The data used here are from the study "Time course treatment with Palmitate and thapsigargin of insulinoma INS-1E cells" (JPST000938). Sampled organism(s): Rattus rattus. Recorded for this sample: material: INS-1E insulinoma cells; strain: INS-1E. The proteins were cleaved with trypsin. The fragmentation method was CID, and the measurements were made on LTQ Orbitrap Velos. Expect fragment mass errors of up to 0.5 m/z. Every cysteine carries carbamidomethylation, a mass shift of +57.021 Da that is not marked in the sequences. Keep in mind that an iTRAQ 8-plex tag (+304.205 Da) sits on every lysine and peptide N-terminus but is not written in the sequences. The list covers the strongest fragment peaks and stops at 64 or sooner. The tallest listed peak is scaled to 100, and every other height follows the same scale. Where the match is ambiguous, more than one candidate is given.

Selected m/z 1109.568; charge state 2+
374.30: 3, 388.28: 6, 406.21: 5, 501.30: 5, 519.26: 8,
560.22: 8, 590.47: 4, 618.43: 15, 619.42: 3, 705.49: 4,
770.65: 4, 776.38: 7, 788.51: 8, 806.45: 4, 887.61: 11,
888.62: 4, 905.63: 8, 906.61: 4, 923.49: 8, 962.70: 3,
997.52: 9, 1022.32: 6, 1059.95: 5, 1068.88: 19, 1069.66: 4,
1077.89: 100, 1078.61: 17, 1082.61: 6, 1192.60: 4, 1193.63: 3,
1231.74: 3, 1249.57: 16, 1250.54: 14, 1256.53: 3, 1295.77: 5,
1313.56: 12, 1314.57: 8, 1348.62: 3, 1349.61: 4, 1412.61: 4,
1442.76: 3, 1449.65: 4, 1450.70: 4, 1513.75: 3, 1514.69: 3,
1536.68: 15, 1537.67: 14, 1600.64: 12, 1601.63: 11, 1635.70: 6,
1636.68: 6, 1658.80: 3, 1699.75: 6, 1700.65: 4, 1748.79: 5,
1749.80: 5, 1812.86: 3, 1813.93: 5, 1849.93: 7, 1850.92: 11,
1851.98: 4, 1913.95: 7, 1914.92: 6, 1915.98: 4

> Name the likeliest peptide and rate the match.
TLVSTVGSM(ox)VFSEGEAQR (confidence 99%)

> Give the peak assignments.
374.30 y3 | 406.21 b1 | 501.30 b2-H2O | 519.26 b2 | 560.22 y5 | 590.47 a3 | 618.43 b3 | 619.42 b3 13C | 705.49 b4 | 776.38 y7 | 788.51 b5-H2O | 806.45 b5 | 887.61 b6-H2O | 888.62 b6-H2O 13C | 905.63 b6 | 906.61 b6 13C | 923.49 y8 | 962.70 b7 | 1256.53 y11 | 1295.77 b10 | 1313.56 y12 | 1314.57 y12 13C | 1412.61 y13 | 1442.76 b11 | 1513.75 y14 | 1514.69 y14 13C | 1600.64 y15 | 1601.63 y15 13C | 1658.80 b13 | 1699.75 y16 | 1700.65 y16 13C | 1812.86 y17

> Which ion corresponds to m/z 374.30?
For m/z 374.30, the assignment is y3: the last 3 residues (AQR), charge 1+.

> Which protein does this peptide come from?
Ribosome-binding protein 1 (Rrbp1, F1M853, Rattus norvegicus), residues 702 to 719.

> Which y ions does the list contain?
y3, y5, y7, y8, y11, y12, y13, y14, y15, y16 and y17.